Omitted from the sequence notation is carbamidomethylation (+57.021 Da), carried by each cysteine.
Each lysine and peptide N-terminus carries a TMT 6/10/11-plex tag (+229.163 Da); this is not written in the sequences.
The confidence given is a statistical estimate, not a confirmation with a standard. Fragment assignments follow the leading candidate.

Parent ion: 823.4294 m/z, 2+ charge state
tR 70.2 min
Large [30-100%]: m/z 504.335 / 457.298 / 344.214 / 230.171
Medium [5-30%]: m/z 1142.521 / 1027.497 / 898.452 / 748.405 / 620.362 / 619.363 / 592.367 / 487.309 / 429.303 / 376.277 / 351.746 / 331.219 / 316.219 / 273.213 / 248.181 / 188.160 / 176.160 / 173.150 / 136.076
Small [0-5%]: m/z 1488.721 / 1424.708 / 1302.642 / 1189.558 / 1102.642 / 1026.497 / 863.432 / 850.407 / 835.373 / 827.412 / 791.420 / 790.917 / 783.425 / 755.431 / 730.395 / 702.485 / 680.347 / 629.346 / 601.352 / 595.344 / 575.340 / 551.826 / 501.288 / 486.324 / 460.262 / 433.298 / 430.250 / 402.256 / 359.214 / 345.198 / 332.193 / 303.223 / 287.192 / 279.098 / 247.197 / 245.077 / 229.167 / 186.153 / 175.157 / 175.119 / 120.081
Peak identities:
* 376.277 = y1 +K
* 504.335 = y2 +Q
* 619.363 = y3 +D
* 748.405 = y4 +E
* 863.432 = y5 +D
* 1026.497 = y6 +Y
* 1189.558 = y7 +Y
* 1302.642 = y8 +L
* 344.214 = b1 +N
* 457.298 = b2 +L
* 620.362 = b3 +Y
* 783.425 = b4 +Y
* 898.452 = b5 +D
* 1027.497 = b6 +E
* 1142.521 = b7 +D
* 486.324 = y2-H2O
* 487.309 = y2-NH3
* 601.352 = y3-H2O
* 730.395 = y4-H2O
* 316.219 = a1
* 429.303 = a2
* 592.367 = a3
* 755.431 = a4
* 245.077 = internal DE
* 279.098 = internal YD
* 136.076 = Imm-Y
* 230.171 = tag ion
Top candidate: NLYYDEDQK
Posterior probability: 99%
Mass error: +2.5 ppm
Share of listed intensity explained: 74%
Observed mass: 1644.844 Da
Order not fixed by the main ion series: none

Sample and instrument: Source organism: Mus musculus. Protease used: trypsin. These spectra were measured on Orbitrap Fusion Lumos.